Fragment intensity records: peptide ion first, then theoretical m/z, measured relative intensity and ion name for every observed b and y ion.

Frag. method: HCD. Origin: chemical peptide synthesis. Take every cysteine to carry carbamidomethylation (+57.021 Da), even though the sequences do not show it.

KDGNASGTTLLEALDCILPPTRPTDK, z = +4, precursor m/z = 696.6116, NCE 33
(147.113,30) [y1]
(262.140,9) [y2]
(366.170,17) [b8^2]
(407.725,30) [y7^2]
(415.194,12) [b4]
(416.693,16) [b9^2]
(456.251,244) [y8^2]
(460.240,33) [y4]
(473.235,26) [b10^2]
(486.231,26) [b5]
(512.793,34) [y9^2]
(529.777,10) [b11^2]
(573.263,68) [b6]
(594.299,27) [b12^2]
(629.817,14) [b13^2]
(630.284,33) [b7]
(649.350,60) [y11^2]
(686.359,38) [b14^2]
(706.864,60) [y12^2]
(731.332,40) [b8]
(763.406,48) [y13^2]
(798.924,100) [y14^2]
(814.442,116) [y7]
(832.380,174) [b9]
(863.446,121) [y15^2]
(911.495,1000) [y8]
(919.988,91) [y16^2]
(945.464,258) [b10]
(1024.579,176) [y9]
(1058.548,64) [b11]
(1137.663,53) [y10]
(1187.590,30) [b12]
(1258.627,26) [b13]
(1297.693,36) [y11]
(1412.720,32) [y12]

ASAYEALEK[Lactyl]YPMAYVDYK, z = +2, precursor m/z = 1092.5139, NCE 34
(147.113,214) [y1]
(159.076,47) [b2]
(230.114,97) [b3]
(310.176,342) [y2]
(393.177,61) [b4]
(425.203,281) [y3]
(522.219,125) [b5]
(524.271,261) [y4]
(593.257,114) [b6]
(687.335,362) [y5]
(706.341,76) [b7]
(758.372,246) [y6]
(986.465,1000) [y8]
(1035.499,177) [b9]
(1149.529,439) [y9]
(1349.645,244) [y10]
(1478.687,185) [y11]
(1662.808,89) [y13]

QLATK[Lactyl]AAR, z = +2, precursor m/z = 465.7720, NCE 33
(175.119,1000) [y1]
(242.150,328) [b2]
(246.156,243) [y2]
(313.187,49) [b3]
(317.193,555) [y3]
(343.198,150) [b6^2]
(414.235,68) [b4]
(517.309,208) [y4]
(618.357,272) [y5]
(685.388,105) [b6]
(689.394,537) [y6]
(802.478,83) [y7]

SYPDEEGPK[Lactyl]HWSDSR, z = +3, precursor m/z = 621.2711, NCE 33
(175.119,1000) [y1]
(251.103,389) [b2]
(262.151,886) [y2]
(464.210,158) [y4]
(538.233,124) [b9^2]
(542.762,118) [y8^2]
(571.273,288) [y9^2]
(650.289,330) [y5]
(757.829,358) [y12^2]
(787.348,250) [y6]
(806.355,317) [y13^2]
(1084.517,95) [y8]
(1141.538,183) [y9]

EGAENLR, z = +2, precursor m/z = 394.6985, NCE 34
(175.119,1000) [y1]
(187.071,31) [b2]
(258.108,45) [b3]
(266.148,63) [y4^2]
(288.203,253) [y2]
(531.289,514) [y4]

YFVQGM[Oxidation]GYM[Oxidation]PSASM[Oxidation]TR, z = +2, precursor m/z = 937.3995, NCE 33
(175.119,391) [y1]
(311.139,1000) [b2]
(410.207,130) [b3]
(510.234,134) [y4]
(765.356,958) [y7]
(912.391,222) [y8]
(1132.476,186) [y10]

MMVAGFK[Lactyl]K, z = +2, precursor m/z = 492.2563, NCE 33
(147.113,536) [y1]
(263.088,666) [b2]
(347.229,853) [y2]
(362.157,203) [b3]
(494.297,194) [y3]
(551.319,541) [y4]
(622.356,1000) [y5]
(721.424,952) [y6]
(852.465,201) [y7]

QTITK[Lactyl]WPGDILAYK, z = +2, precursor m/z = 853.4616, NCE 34
(147.113,142) [y1]
(230.114,1000) [b2]
(310.176,199) [y2]
(343.198,144) [b3]
(381.213,173) [y3]
(444.245,58) [b4]
(494.297,156) [y4]
(607.381,120) [y5]
(722.408,41) [y6]
(779.430,79) [y7]
(789.432,42) [y13^2]
(876.483,812) [y8]
(1062.562,333) [y9]
(1262.678,42) [y10]
(1363.726,95) [y11]